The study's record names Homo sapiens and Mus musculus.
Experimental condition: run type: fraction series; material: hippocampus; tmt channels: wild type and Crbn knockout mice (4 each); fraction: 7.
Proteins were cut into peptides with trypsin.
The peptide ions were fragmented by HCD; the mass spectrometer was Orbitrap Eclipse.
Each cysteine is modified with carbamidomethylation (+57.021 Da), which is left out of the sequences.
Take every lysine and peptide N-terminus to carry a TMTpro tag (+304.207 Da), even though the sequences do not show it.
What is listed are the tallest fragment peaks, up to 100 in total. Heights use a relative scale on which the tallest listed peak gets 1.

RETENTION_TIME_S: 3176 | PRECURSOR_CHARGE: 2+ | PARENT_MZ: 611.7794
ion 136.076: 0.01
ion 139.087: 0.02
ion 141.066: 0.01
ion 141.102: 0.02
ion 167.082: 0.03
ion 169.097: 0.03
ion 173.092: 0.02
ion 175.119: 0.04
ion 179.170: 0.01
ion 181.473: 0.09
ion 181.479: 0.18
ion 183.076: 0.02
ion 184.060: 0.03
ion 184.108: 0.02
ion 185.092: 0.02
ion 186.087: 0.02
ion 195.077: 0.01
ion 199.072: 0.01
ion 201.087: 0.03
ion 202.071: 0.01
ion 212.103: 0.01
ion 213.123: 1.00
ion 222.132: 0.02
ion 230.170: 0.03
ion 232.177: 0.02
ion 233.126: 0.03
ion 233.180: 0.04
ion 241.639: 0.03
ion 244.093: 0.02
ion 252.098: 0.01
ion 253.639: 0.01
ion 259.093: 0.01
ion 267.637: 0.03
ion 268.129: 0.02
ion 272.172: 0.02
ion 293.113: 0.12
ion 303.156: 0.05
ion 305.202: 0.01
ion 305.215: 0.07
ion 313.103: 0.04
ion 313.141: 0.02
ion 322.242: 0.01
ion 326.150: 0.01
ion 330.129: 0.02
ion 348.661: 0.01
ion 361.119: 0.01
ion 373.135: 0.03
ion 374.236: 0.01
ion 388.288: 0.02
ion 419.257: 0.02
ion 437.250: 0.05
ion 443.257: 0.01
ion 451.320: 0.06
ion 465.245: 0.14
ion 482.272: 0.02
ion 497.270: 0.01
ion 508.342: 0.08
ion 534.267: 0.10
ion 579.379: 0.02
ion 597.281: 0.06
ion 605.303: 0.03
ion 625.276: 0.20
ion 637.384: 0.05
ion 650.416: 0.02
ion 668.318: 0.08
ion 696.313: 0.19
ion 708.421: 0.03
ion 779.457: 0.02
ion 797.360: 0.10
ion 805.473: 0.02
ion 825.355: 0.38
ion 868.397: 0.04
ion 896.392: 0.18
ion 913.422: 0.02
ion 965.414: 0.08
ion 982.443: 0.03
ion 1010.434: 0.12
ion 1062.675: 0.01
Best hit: CCAEANPP, probability 0.95
Elemental formula: C43[13C]7H80N12[15N]2O17S2; Precursor error: -0.0 ppm; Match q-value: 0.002; Source protein: Albumin (Alb, P07724); Residues: 384-391; Organism: Mus musculus; Stretches of unproven order: none
Peak assignments: {"213.123": "y2", "465.245": "b1", "625.276": "b2", "696.313": "b3", "825.355": "b4", "896.392": "b5", "1010.434": "b6", "437.250": "a1", "597.281": "a2", "668.318": "a3", "797.360": "a4", "868.397": "a5", "982.443": "a6", "173.092": "int. AE-CO", "183.076": "int. AE-H2O", "184.108": "int. NP-CO", "186.087": "int. AN", "201.087": "int. AE", "212.103": "int. NP", "361.119": "int. CAE", "305.215": "tag ion"}